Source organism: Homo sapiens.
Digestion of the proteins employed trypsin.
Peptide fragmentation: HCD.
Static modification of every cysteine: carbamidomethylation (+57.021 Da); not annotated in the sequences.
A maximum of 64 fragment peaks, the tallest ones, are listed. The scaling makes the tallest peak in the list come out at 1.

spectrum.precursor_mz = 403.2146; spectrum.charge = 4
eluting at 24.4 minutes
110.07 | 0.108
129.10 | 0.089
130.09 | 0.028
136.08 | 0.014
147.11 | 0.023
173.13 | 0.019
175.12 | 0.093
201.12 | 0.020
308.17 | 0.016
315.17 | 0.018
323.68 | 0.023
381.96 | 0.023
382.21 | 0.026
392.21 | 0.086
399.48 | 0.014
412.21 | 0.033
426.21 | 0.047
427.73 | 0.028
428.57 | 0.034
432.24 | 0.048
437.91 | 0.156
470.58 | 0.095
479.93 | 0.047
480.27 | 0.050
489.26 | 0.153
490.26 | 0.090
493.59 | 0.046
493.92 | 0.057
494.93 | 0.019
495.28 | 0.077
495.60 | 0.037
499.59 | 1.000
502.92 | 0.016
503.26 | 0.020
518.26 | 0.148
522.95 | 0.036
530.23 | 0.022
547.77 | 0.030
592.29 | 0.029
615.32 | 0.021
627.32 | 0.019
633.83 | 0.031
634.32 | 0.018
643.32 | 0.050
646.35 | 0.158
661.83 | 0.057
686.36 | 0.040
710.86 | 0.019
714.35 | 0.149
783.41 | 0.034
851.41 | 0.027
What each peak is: 175.12: y1; 518.26: y4; 646.35: y5; 323.68: y5++; 783.41: y6; 392.21: y6++; 427.73: y7++; 432.24: y12+++; 470.58: y13+++; 499.59: y14+++; 201.12: b2; 643.32: b7; 315.17: y5-NH3++; 173.13: a2; 615.32: a7; 110.07: immonium H
Ranked matches:
  ISDRGGGIAHKDLDR (99%)
Elemental formula: C66H112N24O23; Theoretical neutral mass: 1608.8332 Da; Share of listed intensity explained: 55%; Protein's organism: Homo sapiens; Observed mass: 1608.829 Da